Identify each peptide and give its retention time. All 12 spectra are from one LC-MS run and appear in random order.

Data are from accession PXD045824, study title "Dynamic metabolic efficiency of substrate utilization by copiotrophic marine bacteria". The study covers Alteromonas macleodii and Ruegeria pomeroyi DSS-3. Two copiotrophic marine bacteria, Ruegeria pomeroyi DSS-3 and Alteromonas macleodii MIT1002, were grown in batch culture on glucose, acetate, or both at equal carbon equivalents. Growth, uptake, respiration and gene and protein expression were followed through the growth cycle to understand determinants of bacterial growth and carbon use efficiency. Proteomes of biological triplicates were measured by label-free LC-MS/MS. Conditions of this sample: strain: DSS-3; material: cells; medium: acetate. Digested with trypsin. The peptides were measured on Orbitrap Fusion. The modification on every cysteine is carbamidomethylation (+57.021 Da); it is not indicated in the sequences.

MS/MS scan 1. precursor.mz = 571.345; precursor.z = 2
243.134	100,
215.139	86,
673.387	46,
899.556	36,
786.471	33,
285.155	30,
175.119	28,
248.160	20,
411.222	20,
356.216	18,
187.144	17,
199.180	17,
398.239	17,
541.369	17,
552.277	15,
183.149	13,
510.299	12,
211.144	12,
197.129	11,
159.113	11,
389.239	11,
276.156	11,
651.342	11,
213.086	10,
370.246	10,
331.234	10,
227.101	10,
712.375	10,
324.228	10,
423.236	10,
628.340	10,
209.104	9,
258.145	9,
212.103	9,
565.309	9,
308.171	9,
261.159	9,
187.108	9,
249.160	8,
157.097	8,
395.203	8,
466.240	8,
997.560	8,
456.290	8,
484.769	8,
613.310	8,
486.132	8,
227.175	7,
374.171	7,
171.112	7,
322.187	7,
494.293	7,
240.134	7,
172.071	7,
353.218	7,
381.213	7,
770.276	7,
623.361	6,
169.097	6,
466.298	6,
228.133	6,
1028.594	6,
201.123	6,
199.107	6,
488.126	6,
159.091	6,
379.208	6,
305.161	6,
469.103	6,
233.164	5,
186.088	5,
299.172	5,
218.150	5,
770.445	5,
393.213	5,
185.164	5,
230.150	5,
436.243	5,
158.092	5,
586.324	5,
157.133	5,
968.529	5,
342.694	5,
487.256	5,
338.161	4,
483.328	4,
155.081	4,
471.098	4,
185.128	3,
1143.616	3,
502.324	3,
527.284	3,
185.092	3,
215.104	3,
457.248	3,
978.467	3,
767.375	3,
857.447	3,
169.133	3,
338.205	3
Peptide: LELLGNLIEK, very high, 99%
Interpreted peaks: 215.139 a2+ | 243.134 b2+ | 258.145 y2-H2O+ | 276.156 y2+ | 285.155 internal-LGN | 338.205 b3-H2O+ | 356.216 b3+ | 389.239 y3+ | 398.239 internal-LLGN | 502.324 y4+ | 673.387 y6+ | 786.471 y7+ | 899.556 y8+ | 1028.594 y9+
Probably mixed in: VSAVHAFPEFLVYTK (3+, m/z 569.97): 187.108 b2+ | 248.160 y2+ | 411.222 y3+ | 565.309 b6+ | 712.375 b7+ | 770.445 y6+
RT: 108.8 min

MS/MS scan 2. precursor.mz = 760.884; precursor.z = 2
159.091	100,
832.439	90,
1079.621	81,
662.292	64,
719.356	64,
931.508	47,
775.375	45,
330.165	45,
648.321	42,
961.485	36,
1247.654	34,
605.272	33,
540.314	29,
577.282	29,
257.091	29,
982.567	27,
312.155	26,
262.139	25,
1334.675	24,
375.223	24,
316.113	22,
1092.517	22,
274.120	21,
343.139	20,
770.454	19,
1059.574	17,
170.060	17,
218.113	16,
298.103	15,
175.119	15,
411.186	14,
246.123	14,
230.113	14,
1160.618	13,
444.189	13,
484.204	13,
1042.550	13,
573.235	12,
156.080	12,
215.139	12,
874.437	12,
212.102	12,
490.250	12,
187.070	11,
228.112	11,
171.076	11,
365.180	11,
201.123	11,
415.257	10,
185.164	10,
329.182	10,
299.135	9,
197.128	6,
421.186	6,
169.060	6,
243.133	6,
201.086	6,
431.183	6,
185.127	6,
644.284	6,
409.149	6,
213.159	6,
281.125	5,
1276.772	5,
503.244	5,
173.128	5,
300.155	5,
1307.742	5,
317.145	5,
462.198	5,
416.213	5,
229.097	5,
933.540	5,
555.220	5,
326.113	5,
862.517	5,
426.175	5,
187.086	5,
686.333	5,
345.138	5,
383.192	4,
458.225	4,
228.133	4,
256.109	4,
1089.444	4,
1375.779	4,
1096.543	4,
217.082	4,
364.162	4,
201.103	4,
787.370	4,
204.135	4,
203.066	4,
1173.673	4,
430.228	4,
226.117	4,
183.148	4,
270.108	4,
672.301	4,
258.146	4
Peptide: WSSTQVLAASDLDK, very high, 99%
Interpreted peaks: 159.091 Imm-W | 185.127 internal-LA | 185.164 internal-VL-CO | 203.066 internal-SD | 212.102 internal-TQ-H2O | 213.159 internal-VL | 228.133 internal-QV | 230.113 internal-TQ | 246.123 a2+ | 256.109 b2-H2O+ | 262.139 y2+ | 274.120 b2+ | 299.135 internal-STQ-H2O | 317.145 internal-STQ | 329.182 internal-TQV | 343.139 b3-H2O+ | 345.138 internal-AASD | 375.223 y3+ | 416.213 internal-STQV | 444.189 b4-H2O+ | 462.198 b4+ | 490.250 y4+ | 573.235 b5-NH3+ | 577.282 y5+ | 648.321 y6+ | 672.301 b6-NH3+ | 719.356 y7+ | 832.439 y8+ | 931.508 y9+ | 1042.550 y10-NH3+ | 1059.574 y10+ | 1160.618 y11+ | 1247.654 y12+ | 1334.675 y13+
RT: 89.4 min

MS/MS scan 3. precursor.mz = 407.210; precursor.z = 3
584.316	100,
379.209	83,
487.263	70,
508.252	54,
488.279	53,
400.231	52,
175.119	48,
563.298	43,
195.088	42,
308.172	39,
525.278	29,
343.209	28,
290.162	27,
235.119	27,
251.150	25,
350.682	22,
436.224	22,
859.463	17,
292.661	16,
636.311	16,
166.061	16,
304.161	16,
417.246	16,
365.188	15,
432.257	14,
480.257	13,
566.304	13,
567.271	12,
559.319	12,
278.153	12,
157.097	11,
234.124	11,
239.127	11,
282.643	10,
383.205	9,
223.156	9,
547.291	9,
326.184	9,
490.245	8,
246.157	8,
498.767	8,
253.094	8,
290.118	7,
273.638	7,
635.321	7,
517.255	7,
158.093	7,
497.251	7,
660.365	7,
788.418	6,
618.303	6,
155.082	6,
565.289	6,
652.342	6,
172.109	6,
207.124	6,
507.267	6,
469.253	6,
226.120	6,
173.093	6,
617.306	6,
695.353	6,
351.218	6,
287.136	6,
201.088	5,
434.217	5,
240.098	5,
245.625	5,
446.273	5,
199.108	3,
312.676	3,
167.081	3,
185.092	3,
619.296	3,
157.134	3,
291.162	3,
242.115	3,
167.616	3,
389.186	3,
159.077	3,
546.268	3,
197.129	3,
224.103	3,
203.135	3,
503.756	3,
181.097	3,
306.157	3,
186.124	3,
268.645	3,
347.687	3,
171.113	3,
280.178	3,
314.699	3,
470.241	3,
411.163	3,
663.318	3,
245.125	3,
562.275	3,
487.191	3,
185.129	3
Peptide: HGLAEQPSGPAR, very high, 99%
Interpreted peaks: 155.082 internal-GP | 157.097 internal-PS-CO | 157.134 internal-LA-CO | 158.093 y1-NH3+ | 167.081 internal-PS-H2O | 171.113 internal-GL | 172.109 y3++ | 173.093 internal-AE-CO | 175.119 y1+ | 185.092 internal-PS | 185.129 internal-LA | 195.088 b2+ | 201.088 internal-AE | 224.103 internal-PSG-H2O | 226.120 internal-QP | 242.115 internal-PSG | 245.625 b5-H2O++ | 246.157 y2+ | 280.178 a3+ | 290.162 b3-H2O+ | 292.661 y6++ | 308.172 b3+ | 326.184 y3-NH3+ | 343.209 y3+ | 347.687 y7-H2O++ | 379.209 b4+ | 383.205 y4-NH3+ | 400.231 y4+ | 469.253 y5-H2O+ | 470.241 y5-NH3+ | 480.257 a5+ | 487.263 y5+ | 490.245 b5-H2O+ | 508.252 b5+ | 566.304 y6-H2O+ | 584.316 y6+ | 618.303 b6-H2O+ | 636.311 b6+ | 695.353 y7-NH3+
RT: 36.4 min

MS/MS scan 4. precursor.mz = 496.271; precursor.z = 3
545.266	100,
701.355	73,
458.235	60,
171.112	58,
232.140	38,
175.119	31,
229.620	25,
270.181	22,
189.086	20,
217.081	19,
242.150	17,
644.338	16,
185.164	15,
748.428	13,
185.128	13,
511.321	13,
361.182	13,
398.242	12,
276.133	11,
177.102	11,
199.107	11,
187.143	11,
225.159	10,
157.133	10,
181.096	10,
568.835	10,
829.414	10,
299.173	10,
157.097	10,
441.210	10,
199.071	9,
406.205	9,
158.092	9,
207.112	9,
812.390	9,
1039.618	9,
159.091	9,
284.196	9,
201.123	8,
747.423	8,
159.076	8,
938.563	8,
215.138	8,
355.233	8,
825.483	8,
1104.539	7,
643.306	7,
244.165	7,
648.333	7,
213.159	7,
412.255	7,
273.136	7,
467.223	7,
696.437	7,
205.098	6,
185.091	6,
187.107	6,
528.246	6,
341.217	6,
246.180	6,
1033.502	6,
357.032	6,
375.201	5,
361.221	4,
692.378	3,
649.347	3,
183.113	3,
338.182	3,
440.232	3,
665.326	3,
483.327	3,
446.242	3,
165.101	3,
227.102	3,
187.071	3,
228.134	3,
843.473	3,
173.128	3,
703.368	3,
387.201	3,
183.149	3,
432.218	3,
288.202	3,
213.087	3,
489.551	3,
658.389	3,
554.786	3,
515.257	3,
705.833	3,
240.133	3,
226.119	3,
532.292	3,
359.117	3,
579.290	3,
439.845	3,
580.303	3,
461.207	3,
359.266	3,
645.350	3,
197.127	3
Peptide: VAVIAGFQGVSPEGR, very high, 99%
Interpreted peaks: 157.097 internal-GV | 157.133 internal-IA-CO | 158.092 y1-NH3+ | 159.076 internal-EG-CO | 171.112 b2+ | 175.119 y1+ | 177.102 internal-GF-CO | 181.096 y3++ | 185.091 internal-SP | 185.128 internal-IA | 185.164 internal-VI-CO | 187.071 internal-EG | 187.107 internal-VS | 199.107 internal-PE-CO | 205.098 internal-GF | 213.159 internal-VI | 227.102 internal-PE | 229.620 y4++ | 232.140 y2+ | 242.150 internal-IAG | 270.181 b3+ | 273.136 y5++ | 276.133 internal-FQ | 284.196 internal-AVI | 341.217 internal-VIAG | 355.233 internal-AVIA | 361.182 y3+ | 406.205 y8-H2O++ | 441.210 y4-NH3+ | 458.235 y4+ | 483.327 a6+ | 511.321 b6+ | 528.246 y5-NH3+ | 545.266 y5+ | 644.338 y6+ | 658.389 b7+ | 701.355 y7+ | 812.390 y8-NH3+ | 829.414 y8+ | 843.473 b9+ | 1033.502 y10+ | 1104.539 y11+
Probably mixed in: DTMPTLESHILVK (3+, m/z 495.27): 217.081 b2+ | 246.180 y2+ | 359.266 y3+ | 696.437 y6+ | 825.483 y7+ | 938.563 y8+ | 1039.618 y9+
RT: 88.3 min

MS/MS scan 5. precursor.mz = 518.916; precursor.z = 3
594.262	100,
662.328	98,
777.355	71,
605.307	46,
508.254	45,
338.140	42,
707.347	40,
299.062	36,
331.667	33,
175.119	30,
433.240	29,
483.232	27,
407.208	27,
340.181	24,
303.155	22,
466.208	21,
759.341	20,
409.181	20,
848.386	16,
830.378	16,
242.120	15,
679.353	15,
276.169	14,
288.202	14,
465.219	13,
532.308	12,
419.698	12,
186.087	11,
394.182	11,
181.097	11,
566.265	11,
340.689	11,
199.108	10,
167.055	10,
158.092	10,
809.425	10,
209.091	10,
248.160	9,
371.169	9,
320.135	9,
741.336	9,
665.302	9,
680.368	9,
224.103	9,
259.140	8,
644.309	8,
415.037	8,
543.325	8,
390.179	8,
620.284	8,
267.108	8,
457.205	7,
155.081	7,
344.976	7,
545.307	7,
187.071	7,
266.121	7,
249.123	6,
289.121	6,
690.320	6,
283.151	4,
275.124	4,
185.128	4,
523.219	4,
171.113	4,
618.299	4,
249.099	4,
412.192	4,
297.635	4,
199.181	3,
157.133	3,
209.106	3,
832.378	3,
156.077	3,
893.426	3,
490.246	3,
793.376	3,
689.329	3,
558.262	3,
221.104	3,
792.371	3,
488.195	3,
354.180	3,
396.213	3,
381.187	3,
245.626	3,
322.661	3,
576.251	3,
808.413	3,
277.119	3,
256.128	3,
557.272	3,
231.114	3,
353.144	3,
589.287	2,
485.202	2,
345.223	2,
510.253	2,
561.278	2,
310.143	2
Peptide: AEHAGQLADGPTMTR, very high, 99%
Interpreted peaks: 155.081 internal-GP | 157.133 internal-LA-CO | 158.092 y1-NH3+ | 171.113 internal-PT-CO | 175.119 y1+ | 181.097 internal-PT-H2O | 185.128 internal-LA | 186.087 internal-GQ | 187.071 internal-AD | 199.108 internal-PT | 245.626 y4-H2O++ | 249.099 internal-EH-H2O | 256.128 internal-GPT | 259.140 y2-NH3+ | 267.108 internal-EH | 276.169 y2+ | 289.121 b6-NH3++ | 297.635 b6++ | 303.155 y5++ | 320.135 b3-H2O+ | 322.661 y6-H2O++ | 331.667 y6++ | 338.140 b3+ | 354.180 b7++ | 381.187 b8-NH3++ | 390.179 y3-NH3+ | 394.182 internal-HAGQ | 407.208 y3+ | 409.181 b4+ | 466.208 b5+ | 490.246 y4-H2O+ | 508.254 y4+ | 566.265 b12-NH3++ | 576.251 b6-H2O+ | 594.262 b6+ | 605.307 y5+ | 644.309 y6-H2O+ | 662.328 y6+ | 679.353 a7+ | 689.329 b7-H2O+ | 690.320 b7-NH3+ | 707.347 b7+ | 759.341 y7-H2O+ | 777.355 y7+ | 830.378 y8-H2O+ | 848.386 y8+
RT: 50.5 min

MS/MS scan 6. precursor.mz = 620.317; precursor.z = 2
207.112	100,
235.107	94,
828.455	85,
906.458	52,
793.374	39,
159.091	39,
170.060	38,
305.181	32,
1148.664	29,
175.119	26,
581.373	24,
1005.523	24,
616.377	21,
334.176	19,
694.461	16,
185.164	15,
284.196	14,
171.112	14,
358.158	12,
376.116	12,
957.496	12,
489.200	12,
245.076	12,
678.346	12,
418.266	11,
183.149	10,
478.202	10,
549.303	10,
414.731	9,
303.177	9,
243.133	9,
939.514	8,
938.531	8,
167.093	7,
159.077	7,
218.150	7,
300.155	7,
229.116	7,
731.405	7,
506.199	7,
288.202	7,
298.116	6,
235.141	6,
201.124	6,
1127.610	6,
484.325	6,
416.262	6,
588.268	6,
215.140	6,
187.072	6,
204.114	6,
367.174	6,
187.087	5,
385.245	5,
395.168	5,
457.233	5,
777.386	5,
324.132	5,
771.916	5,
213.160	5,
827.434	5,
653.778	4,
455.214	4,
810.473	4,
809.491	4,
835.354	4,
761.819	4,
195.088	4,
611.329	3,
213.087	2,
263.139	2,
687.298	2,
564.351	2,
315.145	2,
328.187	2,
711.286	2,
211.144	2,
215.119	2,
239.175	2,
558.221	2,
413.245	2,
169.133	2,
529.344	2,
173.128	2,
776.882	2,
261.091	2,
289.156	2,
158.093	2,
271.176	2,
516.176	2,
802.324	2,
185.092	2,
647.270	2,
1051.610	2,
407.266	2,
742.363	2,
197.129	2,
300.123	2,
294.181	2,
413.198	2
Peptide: AYVIDEMISAK, very high, 99%
Interpreted peaks: 201.124 y2-NH3+ | 207.112 a2+ | 218.150 y2+ | 235.107 b2+ | 305.181 y3+ | 328.187 internal-VID | 334.176 b3+ | 358.158 internal-IDE | 376.116 internal-DEM | 418.266 y4+ | 489.200 internal-IDEM | 549.303 y5+ | 678.346 y6+ | 793.374 y7+ | 906.458 y8+ | 1005.523 y9+
Probably mixed in: LGLEPDSLIGAR (2+, m/z 620.85): 171.112 b2+ | 175.119 y1+ | 284.196 b3+ | 303.177 y3+ | 416.262 y4+ | 529.344 y5+ | 616.377 y6+ | 731.405 y7+ | 828.455 y8+ | 957.496 y9+ | 1127.610 y11+
RT: 95.6 min

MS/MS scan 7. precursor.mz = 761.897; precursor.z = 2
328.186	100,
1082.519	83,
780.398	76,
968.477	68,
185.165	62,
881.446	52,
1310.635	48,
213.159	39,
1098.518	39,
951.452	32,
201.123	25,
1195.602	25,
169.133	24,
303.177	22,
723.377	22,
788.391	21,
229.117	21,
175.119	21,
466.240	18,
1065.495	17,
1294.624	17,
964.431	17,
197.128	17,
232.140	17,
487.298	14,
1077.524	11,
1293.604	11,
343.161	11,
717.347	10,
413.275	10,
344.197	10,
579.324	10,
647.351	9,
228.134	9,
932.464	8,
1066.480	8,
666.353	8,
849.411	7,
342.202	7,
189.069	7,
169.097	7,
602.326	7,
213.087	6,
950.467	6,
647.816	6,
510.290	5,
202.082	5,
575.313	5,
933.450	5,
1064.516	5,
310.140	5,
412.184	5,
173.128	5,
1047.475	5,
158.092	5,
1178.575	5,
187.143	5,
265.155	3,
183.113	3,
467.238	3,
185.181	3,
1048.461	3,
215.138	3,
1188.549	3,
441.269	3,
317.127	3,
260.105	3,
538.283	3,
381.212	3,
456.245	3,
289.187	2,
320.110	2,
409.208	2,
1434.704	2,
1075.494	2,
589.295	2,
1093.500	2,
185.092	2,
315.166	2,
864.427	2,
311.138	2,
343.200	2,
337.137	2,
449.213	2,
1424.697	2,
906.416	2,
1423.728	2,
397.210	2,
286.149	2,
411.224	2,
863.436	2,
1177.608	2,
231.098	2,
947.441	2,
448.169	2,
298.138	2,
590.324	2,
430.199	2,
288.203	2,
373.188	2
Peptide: VLDLNSTGGSLYAGR, very high, 99%
Interpreted peaks: 158.092 y1-NH3+ | 173.128 internal-SL-CO | 175.119 y1+ | 183.113 internal-SL-H2O | 185.165 a2+ | 201.123 internal-SL | 202.082 internal-NS | 213.159 b2+ | 228.134 internal-LN | 229.117 internal-LD | 232.140 y2+ | 286.149 y3-NH3+ | 303.177 y3+ | 315.166 internal-LNS | 328.186 b3+ | 342.202 internal-LDL | 343.161 internal-DLN | 413.275 a4+ | 441.269 b4+ | 449.213 y4-NH3+ | 456.245 internal-LDLN | 466.240 y4+ | 538.283 b5-NH3+ | 579.324 y5+ | 589.295 y12-H2O++ | 666.353 y6+ | 723.377 y7+ | 780.398 y8+ | 863.436 y9-H2O+ | 864.427 y9-NH3+ | 881.446 y9+ | 950.467 y10-H2O+ | 951.452 y10-NH3+ | 968.477 y10+ | 1064.516 y11-H2O+ | 1065.495 y11-NH3+ | 1082.519 y11+ | 1178.575 y12-NH3+ | 1195.602 y12+ | 1293.604 y13-NH3+ | 1310.635 y13+
Probably mixed in: MGMQLDSDGPGFAAK (2+, m/z 762.84): 189.069 b2+ | 289.187 y3+ | 320.110 b3+ | 448.169 b4+ | 647.351 y7+ | 849.411 y9+ | 964.431 y10+ | 1077.524 y11+
RT: 84.1 min

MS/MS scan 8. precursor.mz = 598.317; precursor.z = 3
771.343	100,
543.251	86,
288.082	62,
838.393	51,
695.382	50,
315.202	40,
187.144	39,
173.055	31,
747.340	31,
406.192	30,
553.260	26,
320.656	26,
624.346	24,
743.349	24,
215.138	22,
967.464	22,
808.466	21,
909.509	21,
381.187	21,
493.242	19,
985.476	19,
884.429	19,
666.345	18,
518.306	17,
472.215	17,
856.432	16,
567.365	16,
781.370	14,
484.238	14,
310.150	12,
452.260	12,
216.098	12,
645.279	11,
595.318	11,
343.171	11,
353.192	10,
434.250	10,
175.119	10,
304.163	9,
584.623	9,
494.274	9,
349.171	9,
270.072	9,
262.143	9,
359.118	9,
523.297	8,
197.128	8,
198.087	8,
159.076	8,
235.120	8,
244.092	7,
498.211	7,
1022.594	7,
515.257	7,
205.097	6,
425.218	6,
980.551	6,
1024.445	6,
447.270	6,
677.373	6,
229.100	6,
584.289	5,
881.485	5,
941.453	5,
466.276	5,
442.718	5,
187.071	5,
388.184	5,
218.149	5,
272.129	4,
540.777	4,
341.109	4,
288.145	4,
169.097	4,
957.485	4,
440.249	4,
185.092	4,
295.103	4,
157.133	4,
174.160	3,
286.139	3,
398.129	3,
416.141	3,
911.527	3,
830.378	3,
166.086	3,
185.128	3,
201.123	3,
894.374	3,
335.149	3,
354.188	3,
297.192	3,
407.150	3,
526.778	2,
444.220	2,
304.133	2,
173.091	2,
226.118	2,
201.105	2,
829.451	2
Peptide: RADEAPMITLATAHPAK, very high, 99%
Interpreted peaks: 157.133 internal-LA-CO | 159.076 internal-AD-CO | 169.097 internal-AP | 173.091 internal-AT | 185.128 internal-LA | 187.071 internal-AD | 187.144 internal-IT-CO | 197.128 internal-IT-H2O | 201.105 internal-PM-CO | 201.123 y2-NH3+ | 215.138 internal-IT | 218.149 y2+ | 229.100 internal-PM | 235.120 internal-HP | 272.129 b5++ | 297.192 y3-H2O+ | 304.163 y6-NH3++ | 310.150 internal-TAH | 315.202 y3+ | 320.656 b6++ | 343.171 b3+ | 381.187 internal-ATAH | 434.250 y4-H2O+ | 442.718 b8++ | 444.220 a4+ | 452.260 y4+ | 472.215 b4+ | 484.238 b9-H2O++ | 493.242 b9++ | 515.257 a5+ | 523.297 y5+ | 540.777 b10-H2O++ | 543.251 b5+ | 624.346 y6+ | 677.373 y7-H2O+ | 695.382 y7+ | 743.349 a7+ | 771.343 b7+ | 808.466 y8+ | 856.432 a8+ | 884.429 b8+ | 909.509 y9+ | 957.485 a9+ | 967.464 b9-H2O+ | 985.476 b9+ | 1022.594 y10+
Probably mixed in: DGDAGDLFGSDK (2+, m/z 598.76): 173.055 b2+ | 288.082 b3+ | 349.171 y3+ | 359.118 b4+ | 406.192 y4+ | 416.141 b5+ | 553.260 y5+ | 666.345 y6+ | 781.370 y7+ | 838.393 y8+
RT: 70.5 min

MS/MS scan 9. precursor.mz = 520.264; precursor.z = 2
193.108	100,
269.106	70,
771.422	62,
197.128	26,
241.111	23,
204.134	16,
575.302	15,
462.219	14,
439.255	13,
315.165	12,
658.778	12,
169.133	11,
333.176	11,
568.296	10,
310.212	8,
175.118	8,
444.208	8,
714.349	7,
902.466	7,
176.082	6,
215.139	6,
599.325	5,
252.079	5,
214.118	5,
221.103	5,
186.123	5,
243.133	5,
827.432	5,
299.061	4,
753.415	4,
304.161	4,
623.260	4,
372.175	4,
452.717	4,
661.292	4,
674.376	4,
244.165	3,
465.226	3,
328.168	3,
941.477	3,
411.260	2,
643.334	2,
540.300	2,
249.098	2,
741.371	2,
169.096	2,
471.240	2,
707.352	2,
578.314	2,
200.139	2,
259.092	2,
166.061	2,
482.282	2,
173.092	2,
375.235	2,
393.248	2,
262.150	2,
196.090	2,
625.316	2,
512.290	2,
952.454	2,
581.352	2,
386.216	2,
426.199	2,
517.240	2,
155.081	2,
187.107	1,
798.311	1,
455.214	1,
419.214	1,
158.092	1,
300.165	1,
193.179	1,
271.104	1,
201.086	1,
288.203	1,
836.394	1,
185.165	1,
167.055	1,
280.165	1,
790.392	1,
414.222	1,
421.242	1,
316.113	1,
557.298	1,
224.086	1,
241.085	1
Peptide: HMPVIEEGK, very high, 99%
Interpreted peaks: 169.133 internal-PV-CO | 186.123 y2-H2O+ | 187.107 y2-NH3+ | 197.128 internal-PV | 204.134 y2+ | 215.139 internal-IE-CO | 241.111 a2+ | 243.133 internal-IE | 259.092 internal-EE | 269.106 b2+ | 310.212 internal-PVI | 315.165 y3-H2O+ | 316.113 internal-EEG | 328.168 internal-MPV | 333.176 y3+ | 372.175 internal-IEE | 386.216 y7++ | 439.255 internal-PVIE | 444.208 y4-H2O+ | 462.219 y4+ | 465.226 b4+ | 471.240 internal-VIEE | 568.296 internal-PVIEE | 575.302 y5+ | 578.314 b5+ | 625.316 internal-PVIEEG | 674.376 y6+ | 707.352 b6+ | 753.415 y7-H2O+ | 771.422 y7+ | 836.394 b7+ | 902.466 y8+
Probably mixed in: VNLDSHISR (2+, m/z 520.78): 175.118 y1+ | 214.118 b2+ | 262.150 y2+ | 375.235 y3+ | 512.290 y4+ | 599.325 y5+ | 714.349 y6+ | 827.432 y7+ | 941.477 y8+
RT: 47.1 min

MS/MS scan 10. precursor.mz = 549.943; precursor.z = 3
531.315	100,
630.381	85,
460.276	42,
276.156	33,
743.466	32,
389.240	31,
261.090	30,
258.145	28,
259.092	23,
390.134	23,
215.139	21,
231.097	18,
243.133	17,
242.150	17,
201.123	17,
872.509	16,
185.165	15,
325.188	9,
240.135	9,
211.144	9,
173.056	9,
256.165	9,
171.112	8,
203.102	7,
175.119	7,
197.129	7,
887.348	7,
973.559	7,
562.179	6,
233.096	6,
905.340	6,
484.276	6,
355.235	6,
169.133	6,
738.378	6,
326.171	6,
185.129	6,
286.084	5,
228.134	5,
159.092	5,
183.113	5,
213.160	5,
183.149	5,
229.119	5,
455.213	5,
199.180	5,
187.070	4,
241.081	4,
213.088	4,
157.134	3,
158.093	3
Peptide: GDMEEITELVAAIEK, very high, 99%
Interpreted peaks: 157.134 internal-AI-CO | 171.112 internal-VA | 173.056 b2+ | 185.129 internal-AI | 185.165 internal-LV-CO | 197.129 internal-IT-H2O | 203.102 internal-TE-CO | 213.088 internal-TE-H2O | 213.160 internal-LV | 215.139 internal-IT | 231.097 internal-TE | 233.096 internal-ME-CO | 241.081 internal-EE-H2O | 242.150 internal-VAA | 243.133 internal-EI | 256.165 internal-AAI | 258.145 y2-H2O+ | 259.092 internal-EE | 261.090 internal-ME | 276.156 y2+ | 286.084 b3-H2O+ | 355.235 internal-LVAA | 389.240 y3+ | 390.134 internal-MEE | 460.276 y4+ | 531.315 y5+ | 562.179 b5+ | 630.381 y6+ | 738.378 y13++ | 743.466 y7+ | 872.509 y8+ | 887.348 b8-H2O+ | 973.559 y9+
RT: 137.7 min

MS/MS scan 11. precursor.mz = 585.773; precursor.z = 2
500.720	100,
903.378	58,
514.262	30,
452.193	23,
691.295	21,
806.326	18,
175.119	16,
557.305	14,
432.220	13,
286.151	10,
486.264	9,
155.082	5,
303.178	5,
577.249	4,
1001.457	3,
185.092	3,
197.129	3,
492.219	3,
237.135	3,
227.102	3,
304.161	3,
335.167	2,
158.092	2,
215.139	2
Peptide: LGPPDGSDEGAR, very high, 99%
Interpreted peaks: 155.082 internal-GP | 158.092 y1-NH3+ | 175.119 y1+ | 286.151 y3-NH3+ | 303.178 y3+ | 432.220 y4+ | 452.193 y9++ | 500.720 y10++ | 691.295 y7+ | 806.326 y8+ | 903.378 y9+
RT: 43.6 min

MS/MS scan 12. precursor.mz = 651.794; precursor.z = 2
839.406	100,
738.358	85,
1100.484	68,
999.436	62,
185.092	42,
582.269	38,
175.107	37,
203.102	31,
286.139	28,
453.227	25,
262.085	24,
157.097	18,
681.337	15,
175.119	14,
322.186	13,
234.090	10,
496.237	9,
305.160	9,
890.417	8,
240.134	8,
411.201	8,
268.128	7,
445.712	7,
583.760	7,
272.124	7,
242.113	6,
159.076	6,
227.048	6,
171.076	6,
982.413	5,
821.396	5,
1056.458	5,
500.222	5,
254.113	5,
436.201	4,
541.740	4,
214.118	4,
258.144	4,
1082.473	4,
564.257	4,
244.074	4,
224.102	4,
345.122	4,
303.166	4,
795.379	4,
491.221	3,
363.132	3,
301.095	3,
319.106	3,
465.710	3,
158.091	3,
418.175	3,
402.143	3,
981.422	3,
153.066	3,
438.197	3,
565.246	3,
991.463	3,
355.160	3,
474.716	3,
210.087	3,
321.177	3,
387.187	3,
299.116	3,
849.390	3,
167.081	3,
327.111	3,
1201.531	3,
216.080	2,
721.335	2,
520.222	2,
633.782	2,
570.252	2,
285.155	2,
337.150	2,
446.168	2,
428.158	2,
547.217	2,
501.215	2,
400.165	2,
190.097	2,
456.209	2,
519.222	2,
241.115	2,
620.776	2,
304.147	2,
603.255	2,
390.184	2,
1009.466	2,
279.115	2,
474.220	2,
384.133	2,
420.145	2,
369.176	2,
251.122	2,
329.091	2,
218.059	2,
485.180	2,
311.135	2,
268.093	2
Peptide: TTTCTGVEMFR, very high, 99%
Interpreted peaks: 157.097 internal-GV | 158.091 y1-NH3+ | 159.076 internal-TG | 175.107 a2+ | 175.119 y1+ | 185.092 b2-H2O+ | 203.102 b2+ | 234.090 internal-TC-CO | 240.134 internal-TGV-H2O | 244.074 internal-TC-H2O | 251.122 internal-MF-CO | 258.144 internal-TGV | 262.085 internal-TC | 279.115 internal-MF | 286.139 b3-H2O+ | 301.095 internal-CTG-H2O | 304.147 b3+ | 305.160 y2-NH3+ | 319.106 internal-CTG | 322.186 y2+ | 345.122 internal-TTC-H2O | 363.132 internal-TTC | 387.187 internal-TGVE | 411.201 y7-H2O++ | 418.175 internal-CTGV | 436.201 y3-NH3+ | 446.168 b4-H2O+ | 453.227 y3+ | 491.221 y8-H2O++ | 500.222 y8++ | 541.740 y9-H2O++ | 547.217 b5-H2O+ | 564.257 y4-H2O+ | 565.246 y4-NH3+ | 582.269 y4+ | 681.337 y5+ | 721.335 y6-NH3+ | 738.358 y6+ | 821.396 y7-H2O+ | 839.406 y7+ | 981.422 y8-H2O+ | 982.413 y8-NH3+ | 999.436 y8+ | 1082.473 y9-H2O+ | 1100.484 y9+ | 1201.531 y10+
RT: 73.4 min